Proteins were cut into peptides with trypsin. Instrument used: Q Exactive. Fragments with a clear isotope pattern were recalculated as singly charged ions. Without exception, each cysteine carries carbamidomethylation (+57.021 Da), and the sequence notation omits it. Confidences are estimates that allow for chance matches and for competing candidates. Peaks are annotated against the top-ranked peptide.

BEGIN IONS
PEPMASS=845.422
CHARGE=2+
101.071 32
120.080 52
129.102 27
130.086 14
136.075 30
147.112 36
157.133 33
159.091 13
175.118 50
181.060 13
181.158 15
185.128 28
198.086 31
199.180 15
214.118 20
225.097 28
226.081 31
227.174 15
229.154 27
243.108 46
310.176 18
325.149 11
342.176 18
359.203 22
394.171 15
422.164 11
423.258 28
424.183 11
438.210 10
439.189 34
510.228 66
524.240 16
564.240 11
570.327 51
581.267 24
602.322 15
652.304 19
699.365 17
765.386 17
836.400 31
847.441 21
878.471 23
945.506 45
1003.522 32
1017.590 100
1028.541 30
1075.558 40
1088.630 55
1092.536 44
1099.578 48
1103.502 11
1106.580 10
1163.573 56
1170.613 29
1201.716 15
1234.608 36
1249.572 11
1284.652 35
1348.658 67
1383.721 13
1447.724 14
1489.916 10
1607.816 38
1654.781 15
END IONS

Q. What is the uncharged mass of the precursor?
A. Take the m/z, subtract 1.00728, multiply what remains by 2, and you get 1688.829 Da.

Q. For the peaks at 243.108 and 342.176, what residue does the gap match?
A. Here the gap is 99.068, a match for valine (V) with its residue mass of 99.068.

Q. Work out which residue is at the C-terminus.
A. K, that is, lysine.

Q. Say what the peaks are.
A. a1 = 101.071 | imm F = 120.080 | y1-H2O = 129.102 | y1-NH3 = 130.086 | imm Y = 136.075 | y1 = 147.112 | internal-NV = 214.118 | b2-H2O = 225.097 | b2-NH3 = 226.081 | b2 = 243.108 | y2 = 310.176 | b3-NH3 = 325.149 | b3 = 342.176 | y3 = 423.258 | internal-FEF = 424.183 | b4-H2O = 438.210 | b4-NH3 = 439.189 | b5-NH3 = 510.228 | y4 = 570.327 | b6-NH3 = 581.267 | y5 = 699.365 | y7 = 945.506 | y8-CH4SO = 1028.541 | y8 = 1092.536 | y9-CH4SO = 1099.578 | y9 = 1163.573 | y10-CH4SO = 1170.613 | y10 = 1234.608 | b11-H2O = 1249.572 | y11-CH4SO = 1284.652 | y11 = 1348.658 | y12-CH4SO = 1383.721 | y12 = 1447.724

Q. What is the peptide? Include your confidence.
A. QNVNAAM(+15.99)VFEFLYK, firm

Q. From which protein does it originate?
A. AP-2 complex subunit mu (AP2M1, Q96CW1), residues 71 to 84.

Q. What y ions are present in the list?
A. y1, y2, y3, y4, y5, y7, y8, y9, y10, y11 and y12.

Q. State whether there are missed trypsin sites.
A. Count: 0.

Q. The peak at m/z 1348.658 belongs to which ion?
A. The signal at m/z 1348.658 is annotated y11: the last 11 residues (NAAMVFEFLYK), charge 1+.